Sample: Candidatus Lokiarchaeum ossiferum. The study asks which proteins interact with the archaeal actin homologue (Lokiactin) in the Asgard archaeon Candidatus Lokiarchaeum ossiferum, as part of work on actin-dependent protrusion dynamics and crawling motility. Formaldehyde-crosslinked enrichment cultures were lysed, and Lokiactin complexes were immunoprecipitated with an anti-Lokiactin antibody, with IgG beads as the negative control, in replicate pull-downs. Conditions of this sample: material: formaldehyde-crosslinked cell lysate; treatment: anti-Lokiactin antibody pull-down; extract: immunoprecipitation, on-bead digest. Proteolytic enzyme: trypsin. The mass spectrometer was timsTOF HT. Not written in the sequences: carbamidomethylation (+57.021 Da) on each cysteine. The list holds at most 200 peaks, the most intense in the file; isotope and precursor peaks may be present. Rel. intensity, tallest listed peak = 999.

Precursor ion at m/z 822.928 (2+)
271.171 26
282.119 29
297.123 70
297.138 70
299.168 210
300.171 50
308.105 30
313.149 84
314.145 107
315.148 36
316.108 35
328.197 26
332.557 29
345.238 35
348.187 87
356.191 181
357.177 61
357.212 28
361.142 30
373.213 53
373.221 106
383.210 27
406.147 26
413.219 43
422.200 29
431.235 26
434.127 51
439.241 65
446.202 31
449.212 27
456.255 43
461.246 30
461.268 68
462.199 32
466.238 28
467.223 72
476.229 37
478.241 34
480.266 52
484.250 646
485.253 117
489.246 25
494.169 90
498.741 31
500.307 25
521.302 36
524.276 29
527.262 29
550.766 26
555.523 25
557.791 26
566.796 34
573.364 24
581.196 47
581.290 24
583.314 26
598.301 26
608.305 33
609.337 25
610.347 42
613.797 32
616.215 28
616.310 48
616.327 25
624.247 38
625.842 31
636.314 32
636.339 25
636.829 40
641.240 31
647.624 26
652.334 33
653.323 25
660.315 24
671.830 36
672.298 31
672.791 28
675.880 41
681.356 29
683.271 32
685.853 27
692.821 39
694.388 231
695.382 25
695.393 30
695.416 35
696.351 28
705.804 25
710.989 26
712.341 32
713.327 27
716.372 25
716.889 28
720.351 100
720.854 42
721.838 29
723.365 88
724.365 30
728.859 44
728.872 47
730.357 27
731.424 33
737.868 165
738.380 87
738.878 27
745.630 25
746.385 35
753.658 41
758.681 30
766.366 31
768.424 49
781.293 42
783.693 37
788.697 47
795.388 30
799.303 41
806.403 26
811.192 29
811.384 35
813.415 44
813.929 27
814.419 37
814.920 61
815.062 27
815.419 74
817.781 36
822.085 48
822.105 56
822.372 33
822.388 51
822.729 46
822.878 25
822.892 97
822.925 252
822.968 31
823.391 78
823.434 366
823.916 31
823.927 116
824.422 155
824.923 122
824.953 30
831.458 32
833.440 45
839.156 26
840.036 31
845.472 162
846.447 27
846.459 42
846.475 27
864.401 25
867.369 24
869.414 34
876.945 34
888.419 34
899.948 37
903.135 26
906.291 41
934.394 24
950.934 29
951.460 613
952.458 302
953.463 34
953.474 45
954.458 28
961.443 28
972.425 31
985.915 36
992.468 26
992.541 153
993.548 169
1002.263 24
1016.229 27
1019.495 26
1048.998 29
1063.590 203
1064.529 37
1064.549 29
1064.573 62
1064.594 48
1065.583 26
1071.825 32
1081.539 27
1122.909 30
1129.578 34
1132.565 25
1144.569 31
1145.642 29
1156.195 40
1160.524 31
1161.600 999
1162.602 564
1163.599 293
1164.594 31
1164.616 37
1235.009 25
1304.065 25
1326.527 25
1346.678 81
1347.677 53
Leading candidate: AVQGQPLPMDFINSK
Conf.: very high
Modified residues: none
Molecular formula: C73H117N19O22S
Calculated monoisotopic mass: 1643.8341 Da
Backbone bonds with an ion: 9 of 14
Organism: Candidatus Lokiarchaeum
Measured neutral mass: 1643.841 Da
Residues whose order the peaks leave open: A1-V2, P8-M9, D10-F11, N13-K15
Peaks accounted for: 271.171 (a3) | 299.168 (b3) | 300.171 (b3 isotope) | 314.145 (int QGQ) | 315.148 (int QGQ isotope) | 328.197 (a4) | 348.187 (y3) | 356.191 (b4) | 456.255 (a5) | 461.268 (y4) | 466.238 (b5-18) | 467.223 (b5-17) | 476.229 (y8(2+)) | 484.250 (b5) | 485.253 (b5 isotope) | 581.290 (y10(2+)) | 636.314 (y11-18(2+)) | 636.829 (y11-17(2+)) | 694.388 (b7) | 695.393 (b7 isotope) | 723.365 (y6) | 724.365 (y6 isotope) | 728.872 (y13-18(2+)) | 737.868 (y13(2+)) | 813.929 (p-18(2+)) | 822.925 (p(2+)) | 823.434 (p(2+) isotope) | 951.460 (y8) | 952.458 (y8 isotope) | 953.463 (y8 2nd isotope) | 954.458 (y8 3rd isotope) | 1019.495 (b10-18) | 1064.529 (y9) | 1144.569 (y10-17) | 1161.600 (y10) | 1162.602 (y10 isotope) | 1163.599 (y10 2nd isotope) | 1164.594 (y10 3rd isotope) | 1346.678 (y12) | 1347.677 (y12 isotope)